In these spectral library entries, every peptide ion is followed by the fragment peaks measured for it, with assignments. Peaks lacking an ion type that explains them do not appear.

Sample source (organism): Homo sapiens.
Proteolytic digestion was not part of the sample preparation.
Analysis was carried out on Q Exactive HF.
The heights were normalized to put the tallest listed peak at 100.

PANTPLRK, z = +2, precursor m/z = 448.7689
129.103 15 y(1)-H2O
141.103 16 a(2)
147.113 1 y(1)
169.098 16 b(2)
283.141 8 b(3)
356.194 2 a(4)
364.726 2 y(6)++
367.163 1 b(4)-NH3
384.189 3 b(4)
495.341 1 y(4)-H2O
496.326 1 y(4)-NH3
513.352 30 y(4)
614.401 16 y(5)
710.434 5 y(6)-H2O
711.419 6 y(6)-NH3
728.444 63 y(6)
750.428 4 b(7)
781.470 5 y(7)-H2O
782.456 7 y(7)-NH3
799.481 65 y(7)
896.534 100 parent
ID confidence: 99%

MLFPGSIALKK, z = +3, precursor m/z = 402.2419
104.053 8 imm M
120.081 15 imm F
129.103 14 y(1)-H2O
130.087 3 y(1)-NH3
147.113 6 y(1)
155.082 2 internal PG
217.138 30 a(2)
224.104 2 internal PGS-H2O
233.165 8 internal LF-CO
242.114 4 internal PGS
242.187 2 internal LK
245.132 9 b(2)
257.198 2 y(2)-H2O
261.160 2 internal LF
275.209 6 y(2)
329.183 2 internal GSIA
355.199 2 internal PGSI
388.293 4 y(3)
392.202 2 b(3)
426.236 5 internal PGSIA
459.330 16 y(4)
539.321 3 internal PGSIAL
572.415 4 y(5)
615.298 1 b(6)-H2O
659.447 5 y(6)
698.458 2 y(7)-H2O
716.469 25 y(7)
795.511 10 y(8)-H2O
813.522 100 y(8)
960.588 12 y(9)
ID confidence: 99%